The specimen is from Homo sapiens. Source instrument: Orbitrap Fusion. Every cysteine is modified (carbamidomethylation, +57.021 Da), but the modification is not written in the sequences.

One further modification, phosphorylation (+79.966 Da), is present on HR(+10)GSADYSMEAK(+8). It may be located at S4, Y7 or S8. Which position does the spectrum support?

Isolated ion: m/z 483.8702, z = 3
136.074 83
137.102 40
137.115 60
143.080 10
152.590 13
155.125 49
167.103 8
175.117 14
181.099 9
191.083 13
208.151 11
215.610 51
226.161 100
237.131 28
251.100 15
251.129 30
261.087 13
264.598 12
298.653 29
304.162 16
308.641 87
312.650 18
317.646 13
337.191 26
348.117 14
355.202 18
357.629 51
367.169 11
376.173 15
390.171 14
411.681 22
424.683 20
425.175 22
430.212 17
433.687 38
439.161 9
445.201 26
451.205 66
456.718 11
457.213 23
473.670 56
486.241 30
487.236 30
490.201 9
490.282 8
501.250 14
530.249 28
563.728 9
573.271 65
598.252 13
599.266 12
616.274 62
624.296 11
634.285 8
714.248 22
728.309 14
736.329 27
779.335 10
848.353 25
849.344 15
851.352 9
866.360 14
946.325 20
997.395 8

Position of the modification: S4. Written out: HR(+10)GS(ph)ADYSMEAK(+8). Judged by b6++ at 357.629, b6+ at 714.248 and y6+ at 736.329, the fit is to S4 and not to Y7. Fits S4, not S8: b6++ at 357.629, y5+ at 573.271 and y6+ at 736.329.

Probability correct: 0.99
Labelled peaks:
* 136.074 = imm. Y
* 137.115 = y1-H2O+
* 152.590 = b2++
* 155.125 = y1+
* 181.099 = b3++
* 208.151 = y2-H2O+
* 215.610 = b4-H3PO4++
* 226.161 = y2+
* 251.100 = int YS
* 251.129 = b5-H3PO4++
* 261.087 = int ME
* 264.598 = b4++
* 308.641 = b6-H3PO4++
* 337.191 = y3-H2O+
* 348.117 = int SME
* 355.202 = y3+
* 357.629 = b6++
* 390.171 = b7-H3PO4++
* 430.212 = b4-H3PO4+
* 433.687 = b8-H3PO4++
* 439.161 = b7++
* 451.205 = precursor-H3PO4+++
* 473.670 = b8-H2O++
* 486.241 = y4+
* 501.250 = b5-H3PO4+
* 563.728 = b10-H3PO4++
* 573.271 = y5+
* 616.274 = b6-H3PO4+
* 714.248 = b6+
* 736.329 = y6+
* 779.335 = b7-H3PO4+
* 851.352 = y7+
* 866.360 = b8-H3PO4+
* 946.325 = b8-H2O+